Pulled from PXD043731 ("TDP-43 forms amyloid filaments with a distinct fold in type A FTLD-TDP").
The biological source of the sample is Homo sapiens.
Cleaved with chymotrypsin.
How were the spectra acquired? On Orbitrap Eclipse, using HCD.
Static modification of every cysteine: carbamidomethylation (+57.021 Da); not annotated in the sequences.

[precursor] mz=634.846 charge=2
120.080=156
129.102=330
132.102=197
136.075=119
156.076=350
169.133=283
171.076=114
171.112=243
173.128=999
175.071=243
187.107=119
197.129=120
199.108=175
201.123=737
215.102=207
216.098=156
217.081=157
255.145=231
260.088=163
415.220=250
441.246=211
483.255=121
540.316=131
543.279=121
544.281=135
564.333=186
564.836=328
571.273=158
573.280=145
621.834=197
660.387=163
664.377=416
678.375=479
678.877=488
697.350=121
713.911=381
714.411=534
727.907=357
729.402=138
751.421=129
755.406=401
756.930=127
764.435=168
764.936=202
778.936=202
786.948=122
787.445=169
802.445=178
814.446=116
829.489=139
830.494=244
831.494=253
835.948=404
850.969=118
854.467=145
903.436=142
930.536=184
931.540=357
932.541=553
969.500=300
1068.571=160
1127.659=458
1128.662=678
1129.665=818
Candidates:
* SLVDVSQVSVVH - confident
Modified residues: none
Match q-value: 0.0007
Species: Homo sapiens
Order not shown by the fragments: S1-L2, S6-Q7, S9-V10
Assigned peaks:
y1 156.076
a2 173.128
b2 201.123
y2 255.145
b4 415.220
y4 441.246
y5 540.316
y7 755.406
y8 854.467
y9 969.500
y10 1068.571